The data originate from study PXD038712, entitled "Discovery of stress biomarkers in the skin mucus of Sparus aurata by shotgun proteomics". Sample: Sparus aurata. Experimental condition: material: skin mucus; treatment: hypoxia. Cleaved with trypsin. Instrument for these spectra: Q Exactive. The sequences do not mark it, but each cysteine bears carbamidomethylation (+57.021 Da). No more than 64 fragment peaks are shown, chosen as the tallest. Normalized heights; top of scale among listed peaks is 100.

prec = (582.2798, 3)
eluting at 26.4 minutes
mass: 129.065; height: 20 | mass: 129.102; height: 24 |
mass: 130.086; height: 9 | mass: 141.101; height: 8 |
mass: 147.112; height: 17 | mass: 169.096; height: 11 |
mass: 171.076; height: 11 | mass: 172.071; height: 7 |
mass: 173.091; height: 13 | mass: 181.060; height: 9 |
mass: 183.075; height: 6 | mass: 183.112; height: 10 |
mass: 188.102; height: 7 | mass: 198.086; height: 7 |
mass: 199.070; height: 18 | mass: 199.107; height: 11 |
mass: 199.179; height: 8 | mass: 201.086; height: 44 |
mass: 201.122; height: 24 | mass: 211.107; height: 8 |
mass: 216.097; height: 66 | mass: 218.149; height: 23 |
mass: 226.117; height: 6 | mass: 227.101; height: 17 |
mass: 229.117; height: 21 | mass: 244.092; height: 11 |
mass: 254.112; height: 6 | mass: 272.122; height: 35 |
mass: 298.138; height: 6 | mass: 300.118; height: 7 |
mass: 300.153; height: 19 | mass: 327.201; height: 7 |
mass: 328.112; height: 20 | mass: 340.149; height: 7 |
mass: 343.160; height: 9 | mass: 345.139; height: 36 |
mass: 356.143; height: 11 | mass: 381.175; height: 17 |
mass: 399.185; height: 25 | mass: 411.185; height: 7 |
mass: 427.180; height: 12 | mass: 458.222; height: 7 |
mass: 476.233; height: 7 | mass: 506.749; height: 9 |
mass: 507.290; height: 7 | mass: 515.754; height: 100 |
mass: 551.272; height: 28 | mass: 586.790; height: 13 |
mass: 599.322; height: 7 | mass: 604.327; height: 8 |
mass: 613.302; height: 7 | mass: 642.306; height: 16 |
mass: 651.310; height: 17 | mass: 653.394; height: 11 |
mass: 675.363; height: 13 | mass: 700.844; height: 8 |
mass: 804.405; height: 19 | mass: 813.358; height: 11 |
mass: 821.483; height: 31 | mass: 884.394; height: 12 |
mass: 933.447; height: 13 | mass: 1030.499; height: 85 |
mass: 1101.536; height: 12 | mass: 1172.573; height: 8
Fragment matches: -
Best hit: no reliable match
Neutral mass: 1743.818 Da